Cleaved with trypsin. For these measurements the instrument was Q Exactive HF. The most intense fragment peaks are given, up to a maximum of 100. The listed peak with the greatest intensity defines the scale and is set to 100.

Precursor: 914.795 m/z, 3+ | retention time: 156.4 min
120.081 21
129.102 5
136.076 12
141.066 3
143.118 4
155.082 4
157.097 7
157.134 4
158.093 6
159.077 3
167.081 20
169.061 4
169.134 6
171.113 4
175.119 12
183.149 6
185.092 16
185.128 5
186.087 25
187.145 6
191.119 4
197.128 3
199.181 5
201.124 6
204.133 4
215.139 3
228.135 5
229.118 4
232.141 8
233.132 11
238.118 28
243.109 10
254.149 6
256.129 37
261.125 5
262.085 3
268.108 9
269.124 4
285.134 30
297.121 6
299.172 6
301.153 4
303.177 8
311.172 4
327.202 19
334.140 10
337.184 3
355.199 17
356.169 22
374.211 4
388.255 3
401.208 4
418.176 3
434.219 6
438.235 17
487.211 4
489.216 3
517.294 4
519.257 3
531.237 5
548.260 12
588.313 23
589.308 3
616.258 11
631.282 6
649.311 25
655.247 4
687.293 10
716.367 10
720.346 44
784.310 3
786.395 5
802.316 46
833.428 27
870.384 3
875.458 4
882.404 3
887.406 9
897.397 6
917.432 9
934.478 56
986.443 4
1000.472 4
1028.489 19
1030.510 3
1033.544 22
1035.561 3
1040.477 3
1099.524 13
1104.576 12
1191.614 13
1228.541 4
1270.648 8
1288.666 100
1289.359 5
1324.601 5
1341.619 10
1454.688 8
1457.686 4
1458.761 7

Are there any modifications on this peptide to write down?
No.

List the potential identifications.
- FHAMEADIIANAGLPSAVTIATNMAGR, probability 99%

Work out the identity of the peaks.
1288.666 y13; 934.478 y9; 802.316 b7; 720.346 y7; 256.129 PSA internal; 285.134 b2; 238.118 PSA-H2O internal; 833.428 y8; 186.087 AN internal; 649.311 y6; 1033.544 y10; 356.169 b3; 120.081 immonium F; 167.081 PS-H2O internal; 1028.489 b9; 355.199 GLPS internal; 185.092 PS internal; 1191.614 y12; 1099.524 b10; 175.119 y1; 548.260 y5; 1104.576 y11; 616.258 b5; 1341.619 b13; 243.109 NAG internal; 687.293 b6; 303.177 y3; 1454.688 b14; 1270.648 y13-H2O; 232.141 y2; 1458.761 y15; 157.097 PS-CO internal; 434.219 y4; 299.172 IAN internal; 897.397 b8-H2O; 201.124 VT internal; 158.093 y1-NH3; 187.145 TI-CO internal; 185.128 IA internal; 1324.601 b13-NH3; 531.237 y5-NH3; 157.134 IA-CO internal; 487.211 b4; 143.118 GL-CO internal; 229.118 DI internal; 171.113 GL internal; 197.128 TI-H2O internal; 784.310 b7-H2O; 159.077 SA internal; 418.176 ATNM internal; 215.139 TI internal; 141.066 SA-H2O internal